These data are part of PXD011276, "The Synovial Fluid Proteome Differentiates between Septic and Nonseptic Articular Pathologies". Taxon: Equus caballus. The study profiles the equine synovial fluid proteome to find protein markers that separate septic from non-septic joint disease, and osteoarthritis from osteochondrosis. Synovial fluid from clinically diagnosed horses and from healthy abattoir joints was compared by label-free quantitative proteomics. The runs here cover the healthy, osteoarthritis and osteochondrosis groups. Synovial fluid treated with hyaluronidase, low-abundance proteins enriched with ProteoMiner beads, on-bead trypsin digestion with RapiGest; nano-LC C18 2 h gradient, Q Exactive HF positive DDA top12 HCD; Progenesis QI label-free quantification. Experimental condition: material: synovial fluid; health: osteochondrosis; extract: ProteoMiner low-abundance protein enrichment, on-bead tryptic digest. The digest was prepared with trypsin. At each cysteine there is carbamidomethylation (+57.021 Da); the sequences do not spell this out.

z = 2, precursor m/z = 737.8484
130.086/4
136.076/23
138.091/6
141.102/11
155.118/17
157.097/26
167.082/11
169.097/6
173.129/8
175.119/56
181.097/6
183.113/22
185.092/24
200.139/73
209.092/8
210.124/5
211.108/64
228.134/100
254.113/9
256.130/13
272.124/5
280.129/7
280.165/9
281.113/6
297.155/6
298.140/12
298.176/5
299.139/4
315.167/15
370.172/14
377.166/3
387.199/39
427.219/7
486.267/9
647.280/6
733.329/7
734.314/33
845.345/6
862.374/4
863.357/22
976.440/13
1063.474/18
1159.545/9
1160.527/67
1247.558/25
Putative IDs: unknown
Measured neutral mass: 1473.682 Da